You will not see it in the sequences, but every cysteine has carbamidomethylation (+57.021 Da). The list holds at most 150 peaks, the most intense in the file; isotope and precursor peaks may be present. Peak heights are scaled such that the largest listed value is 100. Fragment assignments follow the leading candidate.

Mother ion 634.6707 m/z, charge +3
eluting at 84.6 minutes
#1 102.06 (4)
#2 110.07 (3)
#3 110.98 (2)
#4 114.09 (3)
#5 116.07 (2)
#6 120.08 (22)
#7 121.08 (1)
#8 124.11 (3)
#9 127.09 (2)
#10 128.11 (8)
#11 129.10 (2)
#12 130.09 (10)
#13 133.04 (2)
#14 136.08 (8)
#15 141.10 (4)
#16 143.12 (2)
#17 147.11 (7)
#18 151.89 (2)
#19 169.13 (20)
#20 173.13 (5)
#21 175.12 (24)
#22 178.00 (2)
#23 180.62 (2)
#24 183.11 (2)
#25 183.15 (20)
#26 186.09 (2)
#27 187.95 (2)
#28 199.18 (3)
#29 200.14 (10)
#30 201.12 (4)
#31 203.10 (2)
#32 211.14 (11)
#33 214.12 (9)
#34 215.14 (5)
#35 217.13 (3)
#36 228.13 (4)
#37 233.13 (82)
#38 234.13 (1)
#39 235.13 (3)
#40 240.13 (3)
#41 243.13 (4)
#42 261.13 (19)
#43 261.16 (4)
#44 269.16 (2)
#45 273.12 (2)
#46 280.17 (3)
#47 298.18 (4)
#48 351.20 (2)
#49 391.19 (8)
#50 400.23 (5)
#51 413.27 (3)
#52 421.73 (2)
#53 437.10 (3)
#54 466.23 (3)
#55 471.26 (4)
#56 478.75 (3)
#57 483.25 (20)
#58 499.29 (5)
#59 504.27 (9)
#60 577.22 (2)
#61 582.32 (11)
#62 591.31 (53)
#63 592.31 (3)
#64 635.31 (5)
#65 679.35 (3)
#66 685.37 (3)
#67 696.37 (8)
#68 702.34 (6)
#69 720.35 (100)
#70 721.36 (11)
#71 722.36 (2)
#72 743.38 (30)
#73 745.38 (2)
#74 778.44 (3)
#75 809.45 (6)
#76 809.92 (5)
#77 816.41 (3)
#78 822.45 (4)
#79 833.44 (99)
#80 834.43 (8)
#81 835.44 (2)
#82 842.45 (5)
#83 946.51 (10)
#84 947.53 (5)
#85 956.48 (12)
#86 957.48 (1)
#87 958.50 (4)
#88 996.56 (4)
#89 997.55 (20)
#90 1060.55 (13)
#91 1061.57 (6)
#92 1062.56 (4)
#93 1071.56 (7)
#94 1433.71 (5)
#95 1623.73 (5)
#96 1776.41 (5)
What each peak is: 102.06 E immonium, 173.13 int. IS-CO, 175.12 y1, 183.11 int. IS-H2O, 183.15 int. IP-CO, 186.09 int. AN, 200.14 int. NI-CO, 201.12 int. IS, 211.14 int. IP, 214.12 int. NV, 215.14 int. LT, 228.13 int. NI, 233.13 a2, 234.13 a2 M+1, 243.13 int. IE, 261.13 b2, 273.12 y2-NH3, 280.17 int. PIS-H2O, 298.18 int. PIS, 391.19 y3, 471.26 b4, 483.25 int. PISAN, 504.27 y4, 582.32 int. PISANV, 591.31 y5, 592.31 y5 M+1, 702.34 y6-H2O, 720.35 y6, 721.36 y6 M+1, 722.36 y6 M+2, 743.38 b7, 778.44 b8-CH4SO, 816.41 y7-NH3, 833.44 y7, 834.43 y7 M+1, 835.44 y7 M+2, 842.45 b8, 946.51 y8, 956.48 b9, 957.48 b9 M+1, 1060.55 y9
What it could be:
1. M[Oxidation]IPISANVNIIESLTDR - 99%
Mods: oxidation on M1; Share of listed intensity explained: 71%; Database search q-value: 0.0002

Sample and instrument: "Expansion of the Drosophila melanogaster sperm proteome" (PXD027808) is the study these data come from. This sample is of Drosophila melanogaster origin. Experimental condition: strain: w1118; material: sperm from seminal vesicles; time: 7 days old; medium: cornmeal medium. Proteins were digested with trypsin. Spectra from Q Exactive.